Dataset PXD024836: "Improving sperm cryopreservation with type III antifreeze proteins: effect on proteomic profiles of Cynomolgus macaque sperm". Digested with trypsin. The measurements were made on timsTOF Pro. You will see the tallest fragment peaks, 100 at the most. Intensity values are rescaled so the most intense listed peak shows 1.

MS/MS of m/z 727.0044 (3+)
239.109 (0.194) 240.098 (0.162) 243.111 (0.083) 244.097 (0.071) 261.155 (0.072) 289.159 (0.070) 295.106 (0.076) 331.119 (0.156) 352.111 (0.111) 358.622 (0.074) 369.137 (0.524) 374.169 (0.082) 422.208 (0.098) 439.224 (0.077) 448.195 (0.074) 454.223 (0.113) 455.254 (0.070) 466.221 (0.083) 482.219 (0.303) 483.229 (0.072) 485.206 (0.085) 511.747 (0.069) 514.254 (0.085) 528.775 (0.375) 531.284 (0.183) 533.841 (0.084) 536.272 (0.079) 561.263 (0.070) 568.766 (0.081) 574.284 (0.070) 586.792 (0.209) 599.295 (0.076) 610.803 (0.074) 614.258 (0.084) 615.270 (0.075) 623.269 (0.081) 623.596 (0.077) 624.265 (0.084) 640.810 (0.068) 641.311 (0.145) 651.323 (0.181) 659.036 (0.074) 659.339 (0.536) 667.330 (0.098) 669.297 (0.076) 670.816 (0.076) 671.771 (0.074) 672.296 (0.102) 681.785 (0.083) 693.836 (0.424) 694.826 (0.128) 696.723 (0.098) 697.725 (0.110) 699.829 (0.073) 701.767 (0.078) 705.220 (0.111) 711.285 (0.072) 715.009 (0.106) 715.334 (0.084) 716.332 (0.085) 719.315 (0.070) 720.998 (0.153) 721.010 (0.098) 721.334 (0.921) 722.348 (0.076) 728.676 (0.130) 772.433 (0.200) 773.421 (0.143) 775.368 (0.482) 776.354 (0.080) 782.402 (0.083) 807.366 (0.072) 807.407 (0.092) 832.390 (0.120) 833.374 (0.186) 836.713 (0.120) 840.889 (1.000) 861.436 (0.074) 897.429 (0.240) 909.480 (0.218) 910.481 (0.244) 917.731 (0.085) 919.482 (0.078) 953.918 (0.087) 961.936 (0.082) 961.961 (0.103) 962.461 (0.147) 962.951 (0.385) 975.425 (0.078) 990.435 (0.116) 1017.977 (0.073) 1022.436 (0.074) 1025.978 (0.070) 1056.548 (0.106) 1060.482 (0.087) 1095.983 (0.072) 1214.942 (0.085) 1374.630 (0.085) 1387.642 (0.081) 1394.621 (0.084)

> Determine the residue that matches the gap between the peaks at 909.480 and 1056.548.
The observed gap, 147.068, agrees with the residue mass of phenylalanine (F), 147.068.

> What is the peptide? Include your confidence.
1. QQEIMYSQDFHIQQVER (0.99)

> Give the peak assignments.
{"239.109": "b2-H2O", "240.098": "b2-NH3", "369.137": "b3-NH3", "374.169": "int. EIM", "455.254": "y7++", "482.219": "b4-NH3", "514.254": "y4-NH3", "528.775": "y8++", "531.284": "y4", "641.311": "y10-H2O++", "659.339": "y5", "693.836": "y11++", "721.010": "prec-H2O+++", "721.334": "prec-NH3+++", "772.433": "y6", "775.368": "y12++", "840.889": "y13++", "897.429": "y14++", "909.480": "y7", "910.481": "y7 M+1", "961.961": "y15++", "962.461": "y15++ M+1", "990.435": "b8-H2O", "1025.978": "y16++", "1056.548": "y8"}

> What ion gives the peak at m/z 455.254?
The peak at m/z 455.254 is assigned to y7++, which represents the last 7 residues (HIQQVER), charge 2+.

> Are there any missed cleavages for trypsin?
None present.

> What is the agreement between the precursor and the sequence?
The deviation from the calculated m/z of 727.0127 is -11.5 ppm.